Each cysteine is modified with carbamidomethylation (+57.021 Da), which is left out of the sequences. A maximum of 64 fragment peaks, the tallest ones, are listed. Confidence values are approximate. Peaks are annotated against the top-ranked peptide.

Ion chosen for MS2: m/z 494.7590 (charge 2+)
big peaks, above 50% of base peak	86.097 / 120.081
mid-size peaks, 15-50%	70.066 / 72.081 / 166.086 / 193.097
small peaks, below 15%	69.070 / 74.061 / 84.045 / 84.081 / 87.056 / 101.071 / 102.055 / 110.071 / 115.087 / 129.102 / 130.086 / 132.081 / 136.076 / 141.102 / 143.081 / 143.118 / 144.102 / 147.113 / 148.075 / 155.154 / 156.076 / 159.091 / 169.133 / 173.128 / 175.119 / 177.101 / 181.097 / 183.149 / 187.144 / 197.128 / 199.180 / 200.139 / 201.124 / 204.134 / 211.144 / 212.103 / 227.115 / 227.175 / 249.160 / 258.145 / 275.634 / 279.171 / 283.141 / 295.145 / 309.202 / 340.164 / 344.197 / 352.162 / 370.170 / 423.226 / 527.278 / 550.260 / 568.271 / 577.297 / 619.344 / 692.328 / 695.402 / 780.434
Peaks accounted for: nothing assigned
Suggested sequence: no reliable match
Measured neutral mass: 987.503 Da

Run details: Conditions of this sample: material: liver. The proteins had been digested by trypsin. These are HCD spectra.